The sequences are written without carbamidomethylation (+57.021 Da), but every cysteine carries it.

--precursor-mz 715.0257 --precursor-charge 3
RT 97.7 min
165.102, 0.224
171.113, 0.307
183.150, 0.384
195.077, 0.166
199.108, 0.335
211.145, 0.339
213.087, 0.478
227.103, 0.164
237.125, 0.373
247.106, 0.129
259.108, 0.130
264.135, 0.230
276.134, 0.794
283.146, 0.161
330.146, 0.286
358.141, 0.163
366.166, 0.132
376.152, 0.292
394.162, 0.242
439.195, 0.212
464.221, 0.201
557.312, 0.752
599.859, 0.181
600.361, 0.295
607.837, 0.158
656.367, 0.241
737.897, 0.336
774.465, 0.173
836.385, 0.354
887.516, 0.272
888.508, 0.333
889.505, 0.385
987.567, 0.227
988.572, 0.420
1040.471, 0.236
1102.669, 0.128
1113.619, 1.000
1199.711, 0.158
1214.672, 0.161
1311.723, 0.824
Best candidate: (+42.01)-STYFQYPTPELQEELKK, 90%
Modified residues: acetylation on the N-terminus
Elemental formula: C99H147N21O32
Calculated mass: 2142.0521 Da
Mass error: +1.5 ppm
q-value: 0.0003
Annotated peaks:
- y7, 887.516
- y9 +PE, 1113.619
- y9++, 557.312
- y10 +T, 1214.672
- y10++, 607.837
- y11 +P, 1311.723
- y11++, 656.367
- y12++ +Y, 737.897
- b3 +(+42.01)-STY, 394.162
- b2-H2O, 213.087
- b3-H2O, 376.152
- a3, 366.166

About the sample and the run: Species sampled: Bombyx mori. The sample: material: whole animal; time: pupa, day 3 post-pupation; stage: pupa. Proteins were subjected to digestion with trypsin. These are HCD spectra acquired on Orbitrap Exploris 480.